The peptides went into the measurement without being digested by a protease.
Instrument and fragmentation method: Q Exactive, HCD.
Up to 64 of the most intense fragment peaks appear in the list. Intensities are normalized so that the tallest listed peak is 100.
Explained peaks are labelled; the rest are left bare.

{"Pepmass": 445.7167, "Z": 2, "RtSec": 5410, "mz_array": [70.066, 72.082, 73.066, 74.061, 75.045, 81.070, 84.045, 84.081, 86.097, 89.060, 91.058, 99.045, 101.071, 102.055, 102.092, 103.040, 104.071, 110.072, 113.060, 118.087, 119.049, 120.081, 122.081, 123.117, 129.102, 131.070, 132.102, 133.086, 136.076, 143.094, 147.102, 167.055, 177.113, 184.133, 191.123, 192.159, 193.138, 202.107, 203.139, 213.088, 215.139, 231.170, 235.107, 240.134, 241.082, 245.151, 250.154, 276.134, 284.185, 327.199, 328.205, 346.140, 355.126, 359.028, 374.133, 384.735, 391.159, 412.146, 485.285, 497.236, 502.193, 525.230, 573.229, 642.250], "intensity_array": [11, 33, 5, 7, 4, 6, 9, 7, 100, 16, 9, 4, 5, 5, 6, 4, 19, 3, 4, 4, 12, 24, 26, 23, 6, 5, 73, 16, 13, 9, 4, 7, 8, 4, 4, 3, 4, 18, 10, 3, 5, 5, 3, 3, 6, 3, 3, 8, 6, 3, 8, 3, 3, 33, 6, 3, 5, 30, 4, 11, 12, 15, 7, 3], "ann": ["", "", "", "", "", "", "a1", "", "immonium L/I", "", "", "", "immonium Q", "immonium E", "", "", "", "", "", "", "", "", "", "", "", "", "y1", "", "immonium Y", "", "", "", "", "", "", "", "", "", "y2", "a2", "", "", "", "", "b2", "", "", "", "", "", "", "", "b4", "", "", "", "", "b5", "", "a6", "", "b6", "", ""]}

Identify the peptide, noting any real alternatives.
(pyro)-QEGGGLYAL
Assignment confidence: high, 99%

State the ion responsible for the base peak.
m/z 86.097 corresponds to immonium L/I, i.e. the immonium ion of leucine or isoleucine.

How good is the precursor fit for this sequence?
Calculation gives m/z 445.7164, hence an error of +0.8 ppm.

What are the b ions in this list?
b2, b4, b5 and b6.

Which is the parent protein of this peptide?
26S proteasome non-ATPase regulatory subunit 1 (PSMD1, Q99460), residues 438 to 446.